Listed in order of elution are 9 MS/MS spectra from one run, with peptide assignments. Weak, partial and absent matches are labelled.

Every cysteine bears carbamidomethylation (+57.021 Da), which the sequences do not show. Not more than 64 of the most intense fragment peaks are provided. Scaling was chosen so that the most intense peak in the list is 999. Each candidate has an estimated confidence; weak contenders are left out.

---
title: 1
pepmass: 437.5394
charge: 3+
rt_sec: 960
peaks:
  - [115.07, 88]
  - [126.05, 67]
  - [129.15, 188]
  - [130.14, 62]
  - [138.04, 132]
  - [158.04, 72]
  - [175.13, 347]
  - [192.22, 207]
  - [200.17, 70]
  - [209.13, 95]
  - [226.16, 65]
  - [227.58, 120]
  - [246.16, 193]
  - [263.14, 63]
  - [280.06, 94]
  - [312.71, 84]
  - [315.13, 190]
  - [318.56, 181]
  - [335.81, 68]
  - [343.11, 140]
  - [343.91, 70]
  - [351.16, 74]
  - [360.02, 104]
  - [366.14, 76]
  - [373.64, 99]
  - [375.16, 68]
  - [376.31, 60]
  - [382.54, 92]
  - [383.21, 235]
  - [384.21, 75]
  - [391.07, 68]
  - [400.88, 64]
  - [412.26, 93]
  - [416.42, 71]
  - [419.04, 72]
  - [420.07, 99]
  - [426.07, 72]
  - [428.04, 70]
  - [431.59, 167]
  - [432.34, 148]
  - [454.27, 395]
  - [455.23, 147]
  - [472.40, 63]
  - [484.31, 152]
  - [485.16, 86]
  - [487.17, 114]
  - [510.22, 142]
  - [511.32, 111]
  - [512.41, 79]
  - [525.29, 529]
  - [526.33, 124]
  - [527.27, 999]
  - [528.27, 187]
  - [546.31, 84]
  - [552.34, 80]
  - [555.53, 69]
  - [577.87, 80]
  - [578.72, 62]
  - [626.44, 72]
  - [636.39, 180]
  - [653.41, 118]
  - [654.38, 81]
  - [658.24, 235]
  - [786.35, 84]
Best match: (+43.01)-RDPDMQAAHAR
How sure: good
PTMs: carbamylation on the N-terminus; Theoretical neutral mass: 1309.5946 Da; Cleavages seen: 10 of 10; Order not fixed by the main ion series: none
Fragment ions: 527.27 = b4+ | 525.29 = y5+ | 454.27 = y4+ | 175.13 = y1+ | 658.24 = b5+ | 383.21 = y3+ | 192.22 = y3++ | 246.16 = y2+ | 315.13 = b2+ | 528.27 = b4+ iso1 | 431.59 = precursor-H2O+++ | 455.23 = y4+ iso1 | 510.22 = b4-NH3+ | 526.33 = y5+ iso1 | 227.58 = y4++ | 653.41 = y6+ | 412.26 = b3+ | 786.35 = b6+ | 200.17 = b1+ | 263.14 = y5++

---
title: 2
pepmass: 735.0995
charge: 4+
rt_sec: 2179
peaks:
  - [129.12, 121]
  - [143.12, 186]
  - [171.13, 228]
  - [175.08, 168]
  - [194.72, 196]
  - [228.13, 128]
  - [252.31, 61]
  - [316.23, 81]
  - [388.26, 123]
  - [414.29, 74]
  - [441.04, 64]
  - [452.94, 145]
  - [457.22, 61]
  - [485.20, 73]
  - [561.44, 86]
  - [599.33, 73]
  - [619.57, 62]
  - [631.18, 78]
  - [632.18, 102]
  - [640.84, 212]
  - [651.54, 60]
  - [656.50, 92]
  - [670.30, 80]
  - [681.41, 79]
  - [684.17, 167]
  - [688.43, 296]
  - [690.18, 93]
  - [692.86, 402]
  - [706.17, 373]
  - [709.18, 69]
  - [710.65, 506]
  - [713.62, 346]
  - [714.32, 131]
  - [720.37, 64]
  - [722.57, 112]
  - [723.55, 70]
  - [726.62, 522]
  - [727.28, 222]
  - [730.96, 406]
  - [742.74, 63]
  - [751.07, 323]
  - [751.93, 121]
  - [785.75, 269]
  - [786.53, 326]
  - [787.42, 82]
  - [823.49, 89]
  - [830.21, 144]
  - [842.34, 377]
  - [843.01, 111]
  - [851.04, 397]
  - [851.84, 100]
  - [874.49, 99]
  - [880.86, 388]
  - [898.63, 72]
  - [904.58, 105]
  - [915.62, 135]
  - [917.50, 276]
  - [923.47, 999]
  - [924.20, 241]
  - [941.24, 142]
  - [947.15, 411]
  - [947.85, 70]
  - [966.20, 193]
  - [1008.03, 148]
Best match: VAGADGLKTGHTEEAGYGFTGSAEQN(+0.98)GRR
How sure: good
PTMs: deamidation on N26; Theoretical neutral mass: 2936.3649 Da; Cleavages seen: 18 of 28; Order not fixed by the main ion series: G6-T9, G18-E24, G27-R28
Fragment ions: 923.47 = y27+++ | 947.15 = y28+++ | 730.96 = precursor-H2O++++ | 851.04 = y16++ | 880.86 = y25+++ | 786.53 = y15++ | 751.07 = y14++ | 171.13 = b2+ | 640.84 = y12++ | 194.72 = y3++ | 966.20 = y18++ | 143.12 = a2+ | 175.08 = y1+ | 684.17 = b14++ or y19-H2O+++ | 915.62 = y17++ | 228.13 = b3+ | 388.26 = y3+ | 722.57 = y13++ | 690.18 = y19+++ | 316.23 = y5++ | 631.18 = y5+ | 414.29 = b5+ | 485.20 = y4-H2O+ | 709.18 = y20+++ | 619.57 = b13++ | 252.31 = y4++

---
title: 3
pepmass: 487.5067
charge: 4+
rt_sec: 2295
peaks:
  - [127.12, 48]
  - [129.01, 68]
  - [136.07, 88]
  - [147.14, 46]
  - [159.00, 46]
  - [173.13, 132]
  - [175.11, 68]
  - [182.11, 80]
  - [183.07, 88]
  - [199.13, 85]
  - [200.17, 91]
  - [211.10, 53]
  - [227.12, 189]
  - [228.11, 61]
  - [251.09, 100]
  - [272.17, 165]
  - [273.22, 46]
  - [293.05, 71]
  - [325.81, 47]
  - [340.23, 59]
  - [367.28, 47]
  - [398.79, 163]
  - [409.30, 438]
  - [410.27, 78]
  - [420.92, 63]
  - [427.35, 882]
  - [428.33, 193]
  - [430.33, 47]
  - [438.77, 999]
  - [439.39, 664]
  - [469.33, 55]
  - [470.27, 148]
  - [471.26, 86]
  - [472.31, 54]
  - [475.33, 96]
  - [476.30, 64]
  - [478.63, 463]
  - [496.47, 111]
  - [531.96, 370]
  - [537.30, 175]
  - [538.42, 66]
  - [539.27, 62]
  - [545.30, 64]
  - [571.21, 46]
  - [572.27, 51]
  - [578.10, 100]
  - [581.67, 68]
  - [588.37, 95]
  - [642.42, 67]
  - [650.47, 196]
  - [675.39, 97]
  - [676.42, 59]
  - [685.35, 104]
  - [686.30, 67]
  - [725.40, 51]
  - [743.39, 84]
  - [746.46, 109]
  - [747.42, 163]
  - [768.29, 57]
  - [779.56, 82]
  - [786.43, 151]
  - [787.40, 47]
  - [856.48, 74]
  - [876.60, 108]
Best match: (+43.01)-GDVRVDTVADPEIKHPR
How sure: speculative
Fragment ions: 438.77 = y7++ | 478.63 = b9++ | 409.30 = y3+ | 531.96 = y9++ | 650.47 = y5+ | 537.30 = y4+ | 272.17 = y2+ | 786.43 = b7+ | 496.47 = y8++ | 876.60 = y7+ | 685.35 = b6+ | 578.10 = y15+++ | 779.56 = y6+ | 410.27 = y3+ iso1 | 175.11 = y1+ | 538.42 = y4+ iso1 | 787.40 = b7+ iso1

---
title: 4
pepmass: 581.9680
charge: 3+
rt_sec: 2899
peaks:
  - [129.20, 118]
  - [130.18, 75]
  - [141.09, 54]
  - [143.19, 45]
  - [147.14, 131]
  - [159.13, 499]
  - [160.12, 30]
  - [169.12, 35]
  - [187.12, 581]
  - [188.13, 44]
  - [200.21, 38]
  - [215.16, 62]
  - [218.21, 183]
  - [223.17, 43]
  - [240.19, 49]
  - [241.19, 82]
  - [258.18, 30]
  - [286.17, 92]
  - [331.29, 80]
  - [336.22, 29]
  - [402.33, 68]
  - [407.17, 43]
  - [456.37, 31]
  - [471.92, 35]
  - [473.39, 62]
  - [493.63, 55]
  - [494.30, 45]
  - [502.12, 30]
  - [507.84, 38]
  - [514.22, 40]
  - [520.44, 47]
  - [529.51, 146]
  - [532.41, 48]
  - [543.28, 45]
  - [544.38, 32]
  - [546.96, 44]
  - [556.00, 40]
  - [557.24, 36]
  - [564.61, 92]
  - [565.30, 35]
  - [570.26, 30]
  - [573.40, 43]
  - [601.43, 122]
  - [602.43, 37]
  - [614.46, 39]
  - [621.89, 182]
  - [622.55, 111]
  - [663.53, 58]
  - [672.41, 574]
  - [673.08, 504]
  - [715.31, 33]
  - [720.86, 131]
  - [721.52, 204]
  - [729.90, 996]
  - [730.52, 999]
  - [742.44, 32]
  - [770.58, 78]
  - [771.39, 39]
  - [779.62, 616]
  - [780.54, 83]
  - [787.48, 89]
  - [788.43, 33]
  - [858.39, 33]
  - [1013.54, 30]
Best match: no confident match

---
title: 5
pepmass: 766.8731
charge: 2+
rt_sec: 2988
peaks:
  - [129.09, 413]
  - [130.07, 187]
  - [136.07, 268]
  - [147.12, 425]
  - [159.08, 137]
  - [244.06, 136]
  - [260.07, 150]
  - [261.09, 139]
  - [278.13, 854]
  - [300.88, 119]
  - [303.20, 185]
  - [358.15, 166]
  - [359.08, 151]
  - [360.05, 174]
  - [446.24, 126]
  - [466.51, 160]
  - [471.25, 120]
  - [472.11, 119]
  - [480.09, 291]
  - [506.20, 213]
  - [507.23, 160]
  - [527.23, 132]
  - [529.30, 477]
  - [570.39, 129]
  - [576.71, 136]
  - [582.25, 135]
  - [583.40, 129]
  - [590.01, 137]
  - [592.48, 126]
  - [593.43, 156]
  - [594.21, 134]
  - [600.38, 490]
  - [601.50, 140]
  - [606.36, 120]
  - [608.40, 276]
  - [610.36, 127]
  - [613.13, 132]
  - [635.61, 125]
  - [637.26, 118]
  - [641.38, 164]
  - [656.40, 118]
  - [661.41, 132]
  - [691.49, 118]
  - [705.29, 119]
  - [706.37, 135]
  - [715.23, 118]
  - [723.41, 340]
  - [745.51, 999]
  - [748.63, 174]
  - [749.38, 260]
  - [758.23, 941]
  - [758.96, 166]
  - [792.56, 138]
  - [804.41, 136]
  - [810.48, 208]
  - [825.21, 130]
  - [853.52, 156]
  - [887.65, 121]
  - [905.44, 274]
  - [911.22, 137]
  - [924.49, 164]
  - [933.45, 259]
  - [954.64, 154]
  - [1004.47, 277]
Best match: (+43.01)-LRTDAPLNESDMK
How sure: good
PTMs: carbamylation on the N-terminus; Theoretical neutral mass: 1531.7301 Da; Cleavages seen: 7 of 12; Protein match: Alkene reductase (N4G62_09990, A0ABU5LRM7); Protein positions: 329-341; Order not fixed by the main ion series: L1-D4, P6-L7, S10-D11
Fragment ions: 758.23 = precursor-H2O++ | 278.13 = y2+ | 600.38 = b5+ | 529.30 = b4+ | 147.12 = y1+ | 129.09 = a1+ | 723.41 = y6+ | 480.09 = y4+ | 1004.47 = y9+ | 933.45 = y8+ | 810.48 = b7+ | 924.49 = b8+ | 601.50 = b5+ iso1 | 582.25 = b5-H2O+ | 705.29 = y6-H2O+

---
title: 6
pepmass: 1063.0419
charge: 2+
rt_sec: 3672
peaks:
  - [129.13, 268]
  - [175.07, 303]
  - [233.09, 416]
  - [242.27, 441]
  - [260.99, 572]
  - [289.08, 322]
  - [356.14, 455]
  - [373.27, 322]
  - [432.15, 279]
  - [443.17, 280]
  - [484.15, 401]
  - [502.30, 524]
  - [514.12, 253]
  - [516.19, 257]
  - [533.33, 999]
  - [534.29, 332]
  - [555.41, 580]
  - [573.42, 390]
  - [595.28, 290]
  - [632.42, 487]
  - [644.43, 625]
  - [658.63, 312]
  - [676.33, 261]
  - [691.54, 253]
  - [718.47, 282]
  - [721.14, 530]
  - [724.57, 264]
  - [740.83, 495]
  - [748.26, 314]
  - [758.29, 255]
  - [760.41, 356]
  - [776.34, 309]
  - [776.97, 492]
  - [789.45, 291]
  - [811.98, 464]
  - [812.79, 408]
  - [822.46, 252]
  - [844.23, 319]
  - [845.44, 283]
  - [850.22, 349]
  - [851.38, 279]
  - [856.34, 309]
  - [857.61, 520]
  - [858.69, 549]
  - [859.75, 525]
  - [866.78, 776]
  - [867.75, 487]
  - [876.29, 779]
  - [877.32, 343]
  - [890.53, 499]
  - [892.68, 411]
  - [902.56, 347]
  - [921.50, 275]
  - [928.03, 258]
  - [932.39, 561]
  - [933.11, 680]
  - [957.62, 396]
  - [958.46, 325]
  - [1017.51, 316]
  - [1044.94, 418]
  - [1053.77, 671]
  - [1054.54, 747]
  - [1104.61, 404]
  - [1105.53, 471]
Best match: EMLQAAVNYSQEKVTGTVR via the M+1 peak
How sure: firm
PTMs: none; Theoretical neutral mass: 2123.0681 Da; Cleavages seen: 14 of 18; Protein match: Argininosuccinate synthase (argG, A0A7Y7UQN2); Protein positions: 329-347; Order not fixed by the main ion series: E1-M2, Q11-E12, G16-V18
Fragment ions: 533.33 = y5+ | 876.29 = y16++ | 1053.77 = precursor-H2O++ | 644.43 = b6+ | 555.41 = b5-H2O+ | 260.99 = b2+ | 502.30 = b4+ | 857.61 = b8+ | 632.42 = y6+ | 811.98 = y15++ | 356.14 = b3-H2O+ | 233.09 = a2+ | 1104.61 = y10+ | 573.42 = b5+ | 760.41 = y7+ | 534.29 = y5+ iso1 | 1017.51 = y9+ | 175.07 = y1+ | 432.15 = y4+ | 516.19 = y5-NH3+ | 691.54 = y12++

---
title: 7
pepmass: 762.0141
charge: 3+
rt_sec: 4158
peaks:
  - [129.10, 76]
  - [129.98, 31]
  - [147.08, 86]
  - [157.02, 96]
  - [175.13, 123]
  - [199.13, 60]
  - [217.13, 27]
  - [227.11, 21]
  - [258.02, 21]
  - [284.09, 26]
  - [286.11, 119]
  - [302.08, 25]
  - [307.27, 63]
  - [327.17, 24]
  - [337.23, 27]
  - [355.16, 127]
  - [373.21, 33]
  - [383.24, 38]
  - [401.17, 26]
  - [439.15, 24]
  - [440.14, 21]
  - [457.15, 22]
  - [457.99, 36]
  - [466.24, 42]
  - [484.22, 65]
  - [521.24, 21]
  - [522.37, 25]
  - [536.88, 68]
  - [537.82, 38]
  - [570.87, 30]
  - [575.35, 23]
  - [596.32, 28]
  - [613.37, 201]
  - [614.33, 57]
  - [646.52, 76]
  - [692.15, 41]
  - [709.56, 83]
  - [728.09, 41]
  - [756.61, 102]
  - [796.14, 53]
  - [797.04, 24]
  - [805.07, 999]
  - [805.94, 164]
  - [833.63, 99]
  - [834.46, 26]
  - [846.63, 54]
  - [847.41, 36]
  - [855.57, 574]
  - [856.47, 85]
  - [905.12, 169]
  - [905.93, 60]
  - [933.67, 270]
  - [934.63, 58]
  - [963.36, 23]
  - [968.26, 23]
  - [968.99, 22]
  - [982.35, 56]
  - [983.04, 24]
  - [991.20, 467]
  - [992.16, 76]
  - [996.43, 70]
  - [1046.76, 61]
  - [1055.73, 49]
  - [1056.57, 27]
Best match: SSEN(+0.98)GVTPGYFTEWDAGPGRR
How sure: good
PTMs: deamidation on N4; Theoretical neutral mass: 2283.0192 Da; Cleavages seen: 9 of 20; Order not fixed by the main ion series: S1-E3, F11-D15, A16-R21
Fragment ions: 805.07 = y14++ | 855.57 = y15++ | 991.20 = y18++ | 933.67 = y17++ | 613.37 = y6+ | 905.12 = y16++ | 175.13 = y1+ or b2+ | 286.11 = b3-H2O+ | 756.61 = y13++ | 157.02 = b2-H2O+ or y1-H2O+ | 147.08 = a2+ | 646.52 = y11++ | 614.33 = y6+ iso1 | 728.09 = y12++ | 596.32 = y6-NH3+ | 401.17 = b4-H2O+ | 575.35 = b6+

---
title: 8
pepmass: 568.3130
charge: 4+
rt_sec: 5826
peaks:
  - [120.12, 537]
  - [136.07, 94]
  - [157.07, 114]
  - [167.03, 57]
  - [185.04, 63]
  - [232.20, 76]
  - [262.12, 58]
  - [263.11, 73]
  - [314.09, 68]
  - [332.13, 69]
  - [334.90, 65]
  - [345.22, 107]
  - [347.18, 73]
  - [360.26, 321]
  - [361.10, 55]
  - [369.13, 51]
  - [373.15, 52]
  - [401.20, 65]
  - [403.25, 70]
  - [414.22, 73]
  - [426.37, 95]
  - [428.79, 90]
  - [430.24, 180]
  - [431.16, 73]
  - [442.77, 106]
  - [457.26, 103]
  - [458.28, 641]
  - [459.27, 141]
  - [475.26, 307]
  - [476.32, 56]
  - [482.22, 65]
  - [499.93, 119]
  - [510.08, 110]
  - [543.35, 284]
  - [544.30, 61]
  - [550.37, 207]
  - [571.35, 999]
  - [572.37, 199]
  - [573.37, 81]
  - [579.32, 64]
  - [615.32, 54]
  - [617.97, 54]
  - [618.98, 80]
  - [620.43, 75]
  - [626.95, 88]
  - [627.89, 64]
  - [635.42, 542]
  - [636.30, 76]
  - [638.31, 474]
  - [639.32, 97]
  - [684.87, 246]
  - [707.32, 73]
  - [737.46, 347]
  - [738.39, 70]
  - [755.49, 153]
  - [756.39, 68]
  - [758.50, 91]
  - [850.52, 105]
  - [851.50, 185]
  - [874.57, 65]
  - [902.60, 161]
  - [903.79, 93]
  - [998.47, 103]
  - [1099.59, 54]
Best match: RSTILPSFVGLTFNVYN(+0.98)GRK
How sure: good
PTMs: deamidation on N17; Theoretical neutral mass: 2269.2219 Da; Cleavages seen: 14 of 19; Protein match: 30S ribosomal protein S19 (rpsS, A0ABU5LV97); Protein positions: 38-57; Order not fixed by the main ion series: R1-T3, G10-L11, G18-K20
Fragment ions: 571.35 = b5+ | 458.28 = b4+ | 635.42 = y11++ | 120.12 = F immonium | 638.31 = y5+ | 737.46 = y6+ | 360.26 = y3+ | 475.26 = y4+ | 543.35 = a5+ | 684.87 = y12++ | 550.37 = y9++ | 572.37 = b5+ iso1 | 851.50 = y7+ | 902.60 = b8+ | 755.49 = b7+ | 459.27 = b4+ iso1 | 499.93 = y8++ | 345.22 = b3+ | 850.52 = y15++ | 998.47 = y8+ | 457.26 = y4-H2O+ or y12+++ | 639.32 = y5+ iso1 | 426.37 = y7++ | 136.07 = Y immonium | 903.79 = b8+ iso1 | 758.50 = y13++ or b14-H2O++ | 620.43 = y5-H2O+ | 756.39 = b7+ iso1 | 334.90 = b6++ | 874.57 = a8+ | 476.32 = y4+ iso1 | 361.10 = y3+ iso1 | 1099.59 = y9+

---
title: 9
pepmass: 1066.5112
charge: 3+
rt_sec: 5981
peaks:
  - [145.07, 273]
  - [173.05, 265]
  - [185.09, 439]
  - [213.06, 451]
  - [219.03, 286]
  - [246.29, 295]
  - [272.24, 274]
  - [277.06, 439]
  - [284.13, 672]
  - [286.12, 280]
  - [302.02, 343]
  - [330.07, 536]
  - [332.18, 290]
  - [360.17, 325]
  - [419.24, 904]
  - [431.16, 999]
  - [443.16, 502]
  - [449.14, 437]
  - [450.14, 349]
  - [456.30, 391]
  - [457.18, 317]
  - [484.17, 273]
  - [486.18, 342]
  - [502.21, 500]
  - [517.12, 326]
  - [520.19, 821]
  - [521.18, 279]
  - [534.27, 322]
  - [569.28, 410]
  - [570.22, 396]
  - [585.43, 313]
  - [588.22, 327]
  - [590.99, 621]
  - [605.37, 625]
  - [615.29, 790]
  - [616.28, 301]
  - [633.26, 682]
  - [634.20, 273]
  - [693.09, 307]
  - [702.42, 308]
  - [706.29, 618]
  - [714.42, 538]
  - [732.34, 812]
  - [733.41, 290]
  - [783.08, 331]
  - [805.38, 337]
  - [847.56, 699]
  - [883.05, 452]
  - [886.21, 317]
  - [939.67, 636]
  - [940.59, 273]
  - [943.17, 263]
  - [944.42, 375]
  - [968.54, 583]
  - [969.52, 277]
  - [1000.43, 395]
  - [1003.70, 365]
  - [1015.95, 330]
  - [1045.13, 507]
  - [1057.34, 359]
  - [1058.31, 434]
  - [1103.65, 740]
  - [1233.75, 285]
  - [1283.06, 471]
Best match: ATEM(+15.99)ALVMEAQQLAEREVPDYVTADGNTK via the M+1 peak
How sure: fair
Next best: ATEM(+15.99)ALVMEAQ(+0.98)QLAEREVPDYVTADGNTK - speculative; ATEM(+15.99)ALVMEAQQ(+0.98)LAEREVPDYVTADGNTK - speculative
Either deamidation, or the instrument picked a heavier isotope.
Protein match: 30S ribosomal protein S4 (rpsD, A0ABU5LT24); Protein positions: 147-175
Fragment ions (top candidate): 431.16 = b4-H2O+ | 419.24 = y4+ | 520.19 = b5+ | 732.34 = b7+ | 615.29 = b6-H2O+ | 847.56 = y15++ | 633.26 = b6+ | 284.13 = b3-H2O+ | 939.67 = y17++ | 605.37 = y6+ | 706.29 = y7+ | 968.54 = y9+ | 502.21 = b5-H2O+ | 1283.06 = y23++ | 883.05 = y16++ | 449.14 = b4+ | 1003.70 = y18++ | 805.38 = y8+ | 783.08 = y14++ | 534.27 = y5+ | 616.28 = b6-H2O+ iso1 | 733.41 = b7+ iso1 | 521.18 = b5+ iso1 | 969.52 = y9+ iso1 | 145.07 = a2+ | 634.20 = b6+ iso1 | 173.05 = b2+

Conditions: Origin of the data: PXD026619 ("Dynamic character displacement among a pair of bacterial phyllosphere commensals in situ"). Organisms in this study: Rhizobium sp. Leaf68 and Sphingomonas sp. Leaf257. Two leaf commensal bacteria, Sphingomonas Leaf257 and Rhizobium Leaf68, were recovered from Arabidopsis phyllosphere after mono- or co-colonization and their proteomes compared. Growth on agar served as a reference to in planta conditions. The aim was to test whether co-occurrence shifts proteome allocation. enzyme=trypsin. Acquisition details: instrument Orbitrap Fusion, fragmentation HCD. The fragment scans are low resolution (about ±0.5 m/z).